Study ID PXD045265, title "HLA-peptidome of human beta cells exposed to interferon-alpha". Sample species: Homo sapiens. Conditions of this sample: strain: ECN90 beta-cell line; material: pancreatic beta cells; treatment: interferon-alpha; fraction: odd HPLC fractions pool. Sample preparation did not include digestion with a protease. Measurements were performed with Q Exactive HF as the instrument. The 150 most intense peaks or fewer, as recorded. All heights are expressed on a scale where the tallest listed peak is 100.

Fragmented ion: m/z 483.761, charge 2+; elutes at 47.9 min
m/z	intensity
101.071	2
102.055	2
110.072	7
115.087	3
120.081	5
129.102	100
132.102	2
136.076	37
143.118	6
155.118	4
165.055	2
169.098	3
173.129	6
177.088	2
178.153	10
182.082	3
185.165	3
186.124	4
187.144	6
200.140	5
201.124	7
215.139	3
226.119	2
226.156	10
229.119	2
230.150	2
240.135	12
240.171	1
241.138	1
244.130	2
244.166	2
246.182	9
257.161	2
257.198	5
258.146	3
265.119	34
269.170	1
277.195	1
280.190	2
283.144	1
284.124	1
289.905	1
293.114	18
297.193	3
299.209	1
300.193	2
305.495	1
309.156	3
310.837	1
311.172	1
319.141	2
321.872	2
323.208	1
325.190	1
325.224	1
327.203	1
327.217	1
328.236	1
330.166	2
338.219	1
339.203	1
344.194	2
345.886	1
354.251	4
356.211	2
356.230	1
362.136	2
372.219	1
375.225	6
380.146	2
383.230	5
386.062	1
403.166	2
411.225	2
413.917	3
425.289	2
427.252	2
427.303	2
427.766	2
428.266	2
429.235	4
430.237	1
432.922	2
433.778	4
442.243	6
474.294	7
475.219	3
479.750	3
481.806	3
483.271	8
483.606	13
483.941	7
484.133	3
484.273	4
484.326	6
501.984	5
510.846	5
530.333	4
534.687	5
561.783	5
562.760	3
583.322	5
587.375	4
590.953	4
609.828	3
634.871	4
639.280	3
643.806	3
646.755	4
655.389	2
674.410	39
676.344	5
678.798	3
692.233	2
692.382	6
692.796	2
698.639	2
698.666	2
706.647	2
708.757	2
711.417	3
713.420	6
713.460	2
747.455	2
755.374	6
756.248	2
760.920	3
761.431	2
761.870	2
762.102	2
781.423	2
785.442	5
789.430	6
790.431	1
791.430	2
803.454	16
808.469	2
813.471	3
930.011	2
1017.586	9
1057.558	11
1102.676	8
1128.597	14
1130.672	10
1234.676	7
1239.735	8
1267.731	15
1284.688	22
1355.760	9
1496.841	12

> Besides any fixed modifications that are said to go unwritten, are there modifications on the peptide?
No, none.

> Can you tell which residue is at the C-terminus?
The residue is valine (V).

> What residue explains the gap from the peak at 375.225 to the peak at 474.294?
A residue mass of 99.068, that of valine (V), matches the observed gap of 99.069.

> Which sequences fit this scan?
YESLVEKV
Estimated confidence: high, 99%

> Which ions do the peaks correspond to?
102.055 imm E | 136.076 imm Y | 246.182 y2+ | 265.119 a2+ | 293.114 b2+ | 300.193 int SLV | 330.166 int ESL | 362.136 b3-H2O+ | 375.225 y3+ | 380.146 b3+ | 429.235 int ESLV | 430.237 int ESLV 13C | 474.294 y4+ | 475.219 b4-H2O+ | 587.375 y5+ | 674.410 y6+ | 785.442 y7-H2O+ | 803.454 y7+

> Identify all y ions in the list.
y2, y3, y4, y5, y6 and y7.

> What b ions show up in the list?
b2 and b3.